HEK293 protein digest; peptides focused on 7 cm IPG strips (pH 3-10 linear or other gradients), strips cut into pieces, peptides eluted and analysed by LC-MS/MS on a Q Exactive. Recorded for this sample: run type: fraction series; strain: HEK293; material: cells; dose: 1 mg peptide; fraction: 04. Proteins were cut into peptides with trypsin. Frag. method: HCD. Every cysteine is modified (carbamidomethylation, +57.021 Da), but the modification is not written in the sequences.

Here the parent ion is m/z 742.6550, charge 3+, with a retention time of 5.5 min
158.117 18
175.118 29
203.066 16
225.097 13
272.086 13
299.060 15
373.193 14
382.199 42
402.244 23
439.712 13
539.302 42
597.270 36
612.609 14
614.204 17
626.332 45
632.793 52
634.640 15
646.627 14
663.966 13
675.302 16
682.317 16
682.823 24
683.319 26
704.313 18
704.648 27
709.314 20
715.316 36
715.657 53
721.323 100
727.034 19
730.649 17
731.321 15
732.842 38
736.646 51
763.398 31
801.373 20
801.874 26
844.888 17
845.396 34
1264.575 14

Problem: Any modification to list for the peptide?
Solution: Affirmative: oxidation on M5.

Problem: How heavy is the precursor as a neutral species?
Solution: Mass (neutral) 2224.943 Da, computed as (m/z − 1.00728) × 3.

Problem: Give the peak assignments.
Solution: 721.323 -> parent-64^3+, 632.793 -> y(13)^2+, 736.646 -> parent-18^3+, 626.332 -> y(5), 382.199 -> y(6)^2+, 539.302 -> y(4), 732.842 -> y(15)^2+, 597.270 -> y(12)^2+, 845.396 -> y(17)^2+ isotope, 763.398 -> y(6), 175.118 -> y(1), 704.648 -> y(21)^3+ isotope, 683.319 -> y(14)^2+ 2nd isotope, 801.874 -> y(16)^2+ isotope, 682.823 -> y(14)^2+ isotope, 402.244 -> y(3), 801.373 -> y(16)^2+, 704.313 -> y(21)^3+, 844.888 -> y(17)^2+, 203.066 -> b(2), 675.302 -> y(20)^3+, 682.317 -> y(14)^2+, 1264.575 -> y(13), 373.193 -> y(6)-18^2+, 225.097 -> internal SH, 272.086 -> b(3)-18, 439.712 -> y(7)^2+

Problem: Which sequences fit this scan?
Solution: DSSTM[+15.9949]SHTVAGGGSGDHSHQVR, 99%